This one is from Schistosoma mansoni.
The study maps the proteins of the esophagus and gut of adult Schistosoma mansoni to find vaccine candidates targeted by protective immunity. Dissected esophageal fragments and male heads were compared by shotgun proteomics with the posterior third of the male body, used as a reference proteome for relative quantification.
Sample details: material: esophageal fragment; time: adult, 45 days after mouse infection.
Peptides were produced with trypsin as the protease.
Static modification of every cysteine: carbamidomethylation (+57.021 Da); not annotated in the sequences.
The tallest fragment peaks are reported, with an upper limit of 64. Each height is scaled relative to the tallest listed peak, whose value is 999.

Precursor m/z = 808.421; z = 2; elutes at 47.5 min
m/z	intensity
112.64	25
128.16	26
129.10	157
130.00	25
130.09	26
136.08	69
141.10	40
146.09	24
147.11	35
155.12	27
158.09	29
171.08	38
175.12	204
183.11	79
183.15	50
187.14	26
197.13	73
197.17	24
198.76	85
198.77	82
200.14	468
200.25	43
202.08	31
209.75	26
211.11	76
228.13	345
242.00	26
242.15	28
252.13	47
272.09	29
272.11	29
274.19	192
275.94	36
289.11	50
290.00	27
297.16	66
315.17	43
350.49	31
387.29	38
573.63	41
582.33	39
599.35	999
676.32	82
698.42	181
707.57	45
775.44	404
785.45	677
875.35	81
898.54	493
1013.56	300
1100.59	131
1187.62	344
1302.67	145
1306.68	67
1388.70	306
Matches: {"NLSNSSDISVPVEVR": "very strong, 99%"}
Elemental formula: C67H114N20O26; Bonds covered: 11 of 14; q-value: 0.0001; Protein match: Protein phosphatase 1 binding protein, putative (A0A3Q0KQ98); Species: Schistosoma mansoni; Precursor neutral mass: 1614.827 Da; Stretches of unproven order: N1-L2, P11-E13
Ions assigned: 158.09 -> y1-NH3; 175.12 -> y1; 197.13 -> internal-VP; 200.14 -> a2; 202.08 -> internal-SN; 211.11 -> b2-NH3; 228.13 -> b2; 274.19 -> y2; 289.11 -> internal-SNS; 297.16 -> b3-H2O; 315.17 -> b3; 599.35 -> y5; 698.42 -> y6; 785.45 -> y7; 898.54 -> y8; 1013.56 -> y9; 1100.59 -> y10; 1187.62 -> y11; 1388.70 -> y13